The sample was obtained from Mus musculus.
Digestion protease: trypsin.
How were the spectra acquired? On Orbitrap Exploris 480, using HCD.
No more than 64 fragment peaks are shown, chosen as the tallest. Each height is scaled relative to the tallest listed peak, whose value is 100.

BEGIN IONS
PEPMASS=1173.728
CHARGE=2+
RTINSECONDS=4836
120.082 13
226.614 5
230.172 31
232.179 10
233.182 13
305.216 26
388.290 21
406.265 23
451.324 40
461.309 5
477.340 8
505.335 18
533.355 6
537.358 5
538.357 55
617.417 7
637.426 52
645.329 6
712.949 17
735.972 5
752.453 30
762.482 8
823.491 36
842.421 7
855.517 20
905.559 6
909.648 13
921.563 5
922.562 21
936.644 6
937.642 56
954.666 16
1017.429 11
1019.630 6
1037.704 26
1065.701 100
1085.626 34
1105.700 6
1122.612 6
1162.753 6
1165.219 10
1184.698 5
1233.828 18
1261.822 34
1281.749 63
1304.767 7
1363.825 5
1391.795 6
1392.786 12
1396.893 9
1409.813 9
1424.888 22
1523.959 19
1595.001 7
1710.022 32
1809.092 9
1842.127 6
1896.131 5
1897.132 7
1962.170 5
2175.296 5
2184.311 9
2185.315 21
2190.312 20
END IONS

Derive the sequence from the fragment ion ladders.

The precursor at m/z 1173.728, charge 2+, has a neutral mass of 2345.441 Da.

y ions read from the C-terminal end; the starting point is water plus a proton (19.018):
y1 451.324: +432.306 = K(+304.21)
y2 538.357: +87.033 = S
y3 637.426: +99.069 = V
y4 752.453: +115.027 = D
y5 823.491: +71.038 = A
y6 922.562: +99.071 = V
y7 1085.626: +163.064 = Y
y8 1184.698: +99.072 = V
y9 1281.749: +97.051 = P
y10 1409.813: +128.064 = Q
y11 1842.127: +432.314 = K(+304.21)
Gap from the last y ion to MH+: 504.32 = a gap that may be L/I + S, or T + V, after taking off the terminal +304.21 (this step gives no order)

Series: b; read from: N-terminus; start: a proton (1.007):
b1 406.265: +405.258 = T with the terminal +304.21
b2 505.335: +99.070 = V
b3 937.642: +432.307 = K(+304.21)
b4 1065.701: +128.059 = Q
b5 1162.753: +97.052 = P
b6 1261.822: +99.069 = V
b7 1424.888: +163.066 = Y
b8 1523.959: +99.071 = V
b9 1595.001: +71.042 = A
b10 1710.022: +115.021 = D
b11 1809.092: +99.070 = V
b12 1896.131: +87.039 = S
End of the b ladder to MH+ - H2O: 432.31 = K(+304.21)

This spectrum was matched to (tmtpro)-TVK(tmtpro)QPVYVADVSK(tmtpro), which has a computed mass of 2345.414 Da.

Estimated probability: 99%
Assigned peaks: cleaved tag = 305.216, b1 = 406.265, y1 = 451.324, a2 = 477.340, b2 = 505.335, y2 = 538.357, y3 = 637.426, internal PVYVAD = 645.329, b7²⁺ = 712.949, y4 = 752.453, b8²⁺ = 762.482, y5 = 823.491, b10²⁺ = 855.517, a3 = 909.648, y11²⁺ = 921.563, y6 = 922.562, b3 = 937.642, a4 = 1037.704, b4 = 1065.701, y7 = 1085.626, b5 = 1162.753, prec-NH3²⁺ = 1165.219, y8 = 1184.698, a6 = 1233.828, b6 = 1261.822, y9 = 1281.749, y10-H2O = 1391.795, y10-NH3 = 1392.786, a7 = 1396.893, y10 = 1409.813, b7 = 1424.888, b8 = 1523.959, b9 = 1595.001, b10 = 1710.022, b11 = 1809.092, y11 = 1842.127, b12 = 1896.131, b12 isotope = 1897.132